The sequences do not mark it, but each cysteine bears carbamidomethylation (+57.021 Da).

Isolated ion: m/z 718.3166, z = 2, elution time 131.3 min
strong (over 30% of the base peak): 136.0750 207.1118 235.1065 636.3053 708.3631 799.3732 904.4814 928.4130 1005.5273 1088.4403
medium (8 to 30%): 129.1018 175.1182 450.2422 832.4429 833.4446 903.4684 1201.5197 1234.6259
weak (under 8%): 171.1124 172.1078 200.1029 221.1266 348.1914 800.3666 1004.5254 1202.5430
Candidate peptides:
* AYLCEYGEGFAR (99%)
PTMs: only the fixed ones
Chemical formula: C64H90N16O20S
Mass error: -3.6 ppm
Intensity explained: 66%
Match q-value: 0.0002
From protein: Acyl-CoA dehydrogenase (PP_3638, Q88GT0)
Location: 314-325
Species: Pseudomonas putida
Observed mass: 1434.619 Da
Fragment matches:
| m/z | ion |
|---|---|
| 136.0750 | imm. Y |
| 175.1182 | y(1) |
| 207.1118 | a(2) |
| 235.1065 | b(2) |
| 348.1914 | b(3) |
| 450.2422 | y(4) |
| 636.3053 | y(6) |
| 799.3732 | y(7) |
| 928.4130 | y(8) |
| 1088.4403 | y(9) |
| 1201.5197 | y(10) |

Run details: The sample analysed here came from Pseudomonas putida KT2440. Conditions of this sample: strain: PaW85 (KT2440 isogenic); material: whole cells; genotype: wild type; medium: M9 glucose + casamino acids; time: mid-log phase. Protein digestion was performed with trypsin. Which instrument? LTQ Orbitrap XL.